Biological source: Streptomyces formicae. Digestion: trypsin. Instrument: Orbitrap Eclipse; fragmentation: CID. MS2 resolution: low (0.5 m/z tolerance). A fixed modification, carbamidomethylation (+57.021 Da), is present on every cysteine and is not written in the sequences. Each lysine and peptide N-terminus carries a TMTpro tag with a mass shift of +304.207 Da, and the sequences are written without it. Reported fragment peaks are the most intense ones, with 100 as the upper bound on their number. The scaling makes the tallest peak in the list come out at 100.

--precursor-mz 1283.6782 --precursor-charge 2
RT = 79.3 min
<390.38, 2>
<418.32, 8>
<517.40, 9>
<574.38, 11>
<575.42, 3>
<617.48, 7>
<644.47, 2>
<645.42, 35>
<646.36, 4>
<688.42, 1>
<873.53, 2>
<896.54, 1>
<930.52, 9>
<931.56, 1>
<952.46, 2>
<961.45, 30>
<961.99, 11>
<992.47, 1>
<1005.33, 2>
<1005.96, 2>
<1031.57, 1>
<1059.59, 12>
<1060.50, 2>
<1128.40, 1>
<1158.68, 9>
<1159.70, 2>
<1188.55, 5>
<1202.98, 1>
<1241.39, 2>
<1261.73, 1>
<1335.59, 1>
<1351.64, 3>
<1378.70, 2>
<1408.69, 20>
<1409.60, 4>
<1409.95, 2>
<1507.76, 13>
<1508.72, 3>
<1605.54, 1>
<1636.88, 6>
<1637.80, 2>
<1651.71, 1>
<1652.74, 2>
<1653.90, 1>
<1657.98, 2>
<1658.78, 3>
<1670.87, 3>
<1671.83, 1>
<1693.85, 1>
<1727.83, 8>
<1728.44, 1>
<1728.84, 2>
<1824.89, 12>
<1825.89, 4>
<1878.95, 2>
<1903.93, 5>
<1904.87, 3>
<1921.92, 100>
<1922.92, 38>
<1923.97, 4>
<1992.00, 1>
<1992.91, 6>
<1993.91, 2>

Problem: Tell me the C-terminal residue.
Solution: Arginine, i.e. R.

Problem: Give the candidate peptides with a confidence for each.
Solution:
1. LVGAPPGYVGYEEGGQLTEAVR	secure

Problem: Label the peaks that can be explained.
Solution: {"688.42": "y(6)", "873.53": "y(8)", "930.52": "y(9)", "1188.55": "y(11)", "1351.64": "y(12)", "1408.69": "y(13)", "1507.76": "y(14)", "1670.87": "y(15)", "1727.83": "y(16)", "1824.89": "y(17)", "1921.92": "y(18)", "961.45": "y(18)²⁺", "1992.91": "y(19)", "418.32": "b(1)", "517.40": "b(2)", "574.38": "b(3)", "645.42": "b(4)", "896.54": "b(7)", "1158.68": "b(9)", "1378.70": "b(11)", "1636.88": "b(13)", "1693.85": "b(14)", "1878.95": "b(16)", "1992.00": "b(17)", "1652.74": "y(15)-H2O", "1903.93": "y(18)-H2O", "390.38": "a(1)", "617.48": "a(4)", "1059.59": "y(10) or b(8)", "646.36": "b(4) 13C", "931.56": "y(9) 13C", "1159.70": "b(9) 13C", "1409.60": "y(13) 13C", "1508.72": "y(14) 13C", "1637.80": "b(13) 13C", "1653.90": "y(15)-H2O 13C", "1671.83": "y(15) 13C", "1825.89": "y(17) 13C", "1922.92": "y(18) 13C", "1993.91": "y(19) 13C"}

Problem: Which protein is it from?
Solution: Chaperone protein ClpB (clpB, A0A291QCB4), residues 652 to 673.

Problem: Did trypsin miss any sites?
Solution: The peptide contains none.

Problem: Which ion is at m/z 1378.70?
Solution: m/z: 1378.70 | Ion: b(11) | Description: the first 11 residues (LVGAPPGYVGY), charge 1+

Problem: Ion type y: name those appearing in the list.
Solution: y6, y8, y9, y11, y12, y13, y14, y15, y16, y17, y18 and y19.